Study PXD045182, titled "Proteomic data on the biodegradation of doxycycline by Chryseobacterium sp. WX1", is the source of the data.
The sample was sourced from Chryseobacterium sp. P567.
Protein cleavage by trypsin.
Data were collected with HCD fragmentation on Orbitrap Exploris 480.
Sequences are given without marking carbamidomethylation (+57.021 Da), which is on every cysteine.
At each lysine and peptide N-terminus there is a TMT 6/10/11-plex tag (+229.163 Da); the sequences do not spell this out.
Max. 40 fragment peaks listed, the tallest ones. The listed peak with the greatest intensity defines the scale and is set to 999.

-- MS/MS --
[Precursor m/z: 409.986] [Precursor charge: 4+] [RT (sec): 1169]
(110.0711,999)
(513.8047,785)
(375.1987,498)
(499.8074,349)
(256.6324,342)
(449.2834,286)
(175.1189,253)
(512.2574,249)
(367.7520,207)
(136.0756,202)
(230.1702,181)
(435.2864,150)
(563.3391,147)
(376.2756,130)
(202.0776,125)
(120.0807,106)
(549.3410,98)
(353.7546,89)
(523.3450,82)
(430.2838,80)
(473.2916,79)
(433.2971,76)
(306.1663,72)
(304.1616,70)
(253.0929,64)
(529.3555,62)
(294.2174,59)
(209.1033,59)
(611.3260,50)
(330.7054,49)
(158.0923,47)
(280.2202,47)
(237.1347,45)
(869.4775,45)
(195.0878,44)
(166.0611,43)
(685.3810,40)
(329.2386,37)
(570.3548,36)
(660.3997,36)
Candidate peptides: {"KFYEVHAER": 0.99}
Modified residues: only the fixed ones
Theoretical neutral mass: 1635.9139 Da
Explained intensity: 73%
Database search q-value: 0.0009
Measured neutral mass: 1635.915 Da
Ion assignments: 175.1189 y1 | 304.1616 y2 | 375.1987 y3 | 512.2574 y4 | 256.6324 y4^2+ | 611.3260 y5 | 306.1663 y5^2+ | 294.2174 b1^2+ | 367.7520 b2^2+ | 449.2834 b3^2+ | 513.8047 b4^2+ | 563.3391 b5^2+ | 158.0923 y1-17 | 209.1033 HA internal | 237.1347 VH internal | 110.0711 immonium H | 120.0807 immonium F | 136.0756 immonium Y | 230.1702 cleaved tag